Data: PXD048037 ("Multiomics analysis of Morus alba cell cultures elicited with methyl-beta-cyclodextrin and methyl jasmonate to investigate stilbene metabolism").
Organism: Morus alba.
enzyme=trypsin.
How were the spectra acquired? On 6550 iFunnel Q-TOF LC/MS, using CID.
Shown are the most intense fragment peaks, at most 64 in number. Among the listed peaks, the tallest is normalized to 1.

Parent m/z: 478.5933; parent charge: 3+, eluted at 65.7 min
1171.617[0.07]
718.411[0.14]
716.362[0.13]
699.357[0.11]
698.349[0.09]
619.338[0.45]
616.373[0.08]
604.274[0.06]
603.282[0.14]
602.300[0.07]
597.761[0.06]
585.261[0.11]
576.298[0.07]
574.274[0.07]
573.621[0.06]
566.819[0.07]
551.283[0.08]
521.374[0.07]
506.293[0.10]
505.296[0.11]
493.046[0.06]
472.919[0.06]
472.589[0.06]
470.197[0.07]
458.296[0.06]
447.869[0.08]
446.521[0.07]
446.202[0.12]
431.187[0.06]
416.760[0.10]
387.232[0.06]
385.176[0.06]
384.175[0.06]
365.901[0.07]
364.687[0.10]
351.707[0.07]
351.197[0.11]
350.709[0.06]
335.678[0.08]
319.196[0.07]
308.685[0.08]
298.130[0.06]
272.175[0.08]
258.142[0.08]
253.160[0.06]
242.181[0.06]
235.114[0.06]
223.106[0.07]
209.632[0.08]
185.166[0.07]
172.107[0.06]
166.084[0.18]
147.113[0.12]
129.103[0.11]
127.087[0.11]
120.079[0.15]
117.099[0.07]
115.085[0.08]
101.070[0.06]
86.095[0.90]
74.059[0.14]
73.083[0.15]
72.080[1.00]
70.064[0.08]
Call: GPEFATIVNSVTAK
Confidence: confident, 99%
Close rivals: nothing close
Modified residues: none | Formula: C64H104N16O21 | Theoretical neutral mass: 1432.7562 Da | Precursor error: +1.3 ppm | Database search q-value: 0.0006 | Precursor neutral mass: 1432.758 Da | Order not fixed by the main ion series: G1-F4, A5-T6, S10-V11, T12-A13
What each peak is: 147.113 = y1; 74.059 = y1(2+); 319.196 = y3; 505.296 = y5; 619.338 = y6; 718.411 = y7; 431.187 = b4; 603.282 = b6; 716.362 = b7; 129.103 = y1-H2O; 350.709 = y7-H2O(2+); 351.197 = y7-NH3(2+); 566.819 = y11-H2O(2+); 585.261 = b6-H2O; 698.349 = b7-H2O; 127.087 = a2; 472.589 = precursor-H2O(3+); 472.919 = precursor-NH3(3+); 70.064 = immonium P; 72.080 = immonium V; 86.095 = immonium L/I; 120.079 = immonium F; 73.083 = immonium V+i